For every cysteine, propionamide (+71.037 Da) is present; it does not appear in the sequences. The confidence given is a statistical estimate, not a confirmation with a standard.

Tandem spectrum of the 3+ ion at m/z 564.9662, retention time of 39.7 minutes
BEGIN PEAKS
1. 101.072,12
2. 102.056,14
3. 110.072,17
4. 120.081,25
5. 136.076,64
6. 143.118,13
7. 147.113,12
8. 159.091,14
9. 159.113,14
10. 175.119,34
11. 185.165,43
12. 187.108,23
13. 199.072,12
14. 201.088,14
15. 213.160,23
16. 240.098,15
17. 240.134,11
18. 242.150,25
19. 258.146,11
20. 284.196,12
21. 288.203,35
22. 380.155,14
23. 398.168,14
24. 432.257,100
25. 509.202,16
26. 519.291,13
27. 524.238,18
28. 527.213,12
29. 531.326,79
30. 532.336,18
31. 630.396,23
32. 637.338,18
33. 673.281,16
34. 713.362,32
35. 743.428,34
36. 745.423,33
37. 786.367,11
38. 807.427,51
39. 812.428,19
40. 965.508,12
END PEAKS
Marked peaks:
432.257: y4
531.326: y5
136.076: immonium Y
185.165: a2
175.119: y1
745.423: y7
630.396: y6
213.160: b2
187.108: VS internal
201.088: AE internal
102.056: immonium E
159.113: VS-CO internal
965.508: y9
240.134: SVA-H2O internal
258.146: SVA internal
Top candidate: LVSVAEEGYDVVGTVR, probability 90%
Chemical formula: C74H121N19O26
Error: +2.2 ppm
Neutral mass: 1691.877 Da

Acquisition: Digestion protease: trypsin. Which instrument? Q Exactive.